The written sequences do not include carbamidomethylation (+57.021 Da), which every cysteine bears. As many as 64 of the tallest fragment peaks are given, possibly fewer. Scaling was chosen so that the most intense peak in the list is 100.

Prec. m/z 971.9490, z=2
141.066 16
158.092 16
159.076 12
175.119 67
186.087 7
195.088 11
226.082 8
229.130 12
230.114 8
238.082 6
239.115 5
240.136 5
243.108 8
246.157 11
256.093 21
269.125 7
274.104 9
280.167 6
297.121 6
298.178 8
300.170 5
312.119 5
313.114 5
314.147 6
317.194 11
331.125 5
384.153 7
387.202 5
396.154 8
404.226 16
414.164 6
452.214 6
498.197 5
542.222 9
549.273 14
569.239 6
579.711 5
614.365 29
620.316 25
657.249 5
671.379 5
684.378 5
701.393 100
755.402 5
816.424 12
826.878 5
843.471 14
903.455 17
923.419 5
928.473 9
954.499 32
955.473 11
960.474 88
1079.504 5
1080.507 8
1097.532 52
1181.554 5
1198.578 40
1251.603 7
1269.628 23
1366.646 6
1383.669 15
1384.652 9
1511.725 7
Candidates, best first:
  GTDGTQNATHGSDSPISAAR (99%)
Mods: none | Formula: C76H123N27O33 | Theoretical neutral mass: 1941.8777 Da | Mass error: +3.0 ppm | Intensity explained: 79% | Bond coverage: 17 of 19 | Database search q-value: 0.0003 | Protein: Nucleoside diphosphate kinase 6 (CHLRE_16g654300v5, Q69B19) | Location: 112-131 | Precursor neutral mass: 1941.883 Da
Interpreted peaks:
- 141.066: b2-H2O
- 158.092: y1-NH3
- 159.076: b2
- 175.119: y1
- 186.087: int NA
- 195.088: int HG
- 229.130: y2-NH3
- 230.114: int TQ
- 239.115: int TH
- 243.108: int QN
- 246.157: y2
- 256.093: b3-H2O
- 274.104: b3
- 280.167: int SPI-H2O
- 298.178: int SPI
- 300.170: y3-NH3
- 313.114: b4-H2O
- 314.147: int QNA
- 317.194: y3
- 331.125: b4
- 387.202: y4-NH3
- 404.226: y4
- 414.164: b5-H2O
- 542.222: b6-H2O
- 549.273: y11^2
- 614.365: y6
- 657.249: b7-NH3
- 684.378: y7-NH3
- 701.393: y7
- 816.424: y8
- 826.878: y17-NH3^2
- 903.455: y9
- 960.474: y10
- 1080.507: y11-NH3
- 1097.532: y11
- 1181.554: y12-NH3
- 1198.578: y12
- 1251.603: y13-H2O
- 1269.628: y13
- 1366.646: y14-NH3
- 1383.669: y14
- 1511.725: y15

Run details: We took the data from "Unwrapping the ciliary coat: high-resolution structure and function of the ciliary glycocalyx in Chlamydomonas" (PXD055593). The specimen is from Chlamydomonas reinhardtii. Sample details: strain: M32; genotype: wild type; material: isolated cilia. For digestion, trypsin was used. Acquisition: HCD on Q Exactive HF.